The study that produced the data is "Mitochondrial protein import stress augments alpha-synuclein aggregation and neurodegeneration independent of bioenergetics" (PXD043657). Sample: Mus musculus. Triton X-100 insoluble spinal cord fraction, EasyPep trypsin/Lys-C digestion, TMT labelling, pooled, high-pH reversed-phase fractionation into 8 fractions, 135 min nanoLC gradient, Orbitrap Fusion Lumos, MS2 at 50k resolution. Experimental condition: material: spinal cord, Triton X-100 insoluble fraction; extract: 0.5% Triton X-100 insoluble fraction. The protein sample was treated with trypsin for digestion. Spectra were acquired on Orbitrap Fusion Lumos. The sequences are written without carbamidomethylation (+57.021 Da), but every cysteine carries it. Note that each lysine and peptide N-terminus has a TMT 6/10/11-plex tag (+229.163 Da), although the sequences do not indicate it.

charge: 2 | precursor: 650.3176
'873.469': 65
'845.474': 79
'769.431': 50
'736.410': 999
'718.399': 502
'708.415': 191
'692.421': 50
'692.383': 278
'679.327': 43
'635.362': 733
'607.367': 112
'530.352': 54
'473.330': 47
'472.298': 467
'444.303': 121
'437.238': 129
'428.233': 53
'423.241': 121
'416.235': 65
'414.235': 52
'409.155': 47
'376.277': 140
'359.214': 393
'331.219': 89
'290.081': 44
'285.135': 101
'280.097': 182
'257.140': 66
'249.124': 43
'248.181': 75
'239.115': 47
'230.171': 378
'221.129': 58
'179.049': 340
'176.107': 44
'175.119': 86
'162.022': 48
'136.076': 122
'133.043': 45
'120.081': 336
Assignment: EIYTHFTC
Certainty: high
Mods: only the fixed ones | Mass error: +2.9 ppm | Matched intensity: 83% | Backbone bonds with an ion: 7 of 7 | Cleavage: one end was not made by the enzyme
Assigned peaks: [(120.08, "F immonium"), (133.04, "C(cam) immonium"), (136.08, "Y immonium"), (179.05, "y1"), (221.13, "internal FT-28"), (230.17, "whole tag"), (239.12, "internal TH"), (249.12, "internal FT"), (257.14, "internal HF-28"), (280.10, "y2"), (285.14, "internal HF"), (331.22, "a1"), (359.21, "b1"), (409.16, "y3-18"), (428.23, "b5-18(2+)"), (437.24, "b5(2+)"), (444.30, "a2"), (472.30, "b2"), (607.37, "a3"), (635.36, "b3"), (708.42, "a4"), (718.40, "b4-18"), (736.41, "b4"), (845.47, "a5"), (873.47, "b5")]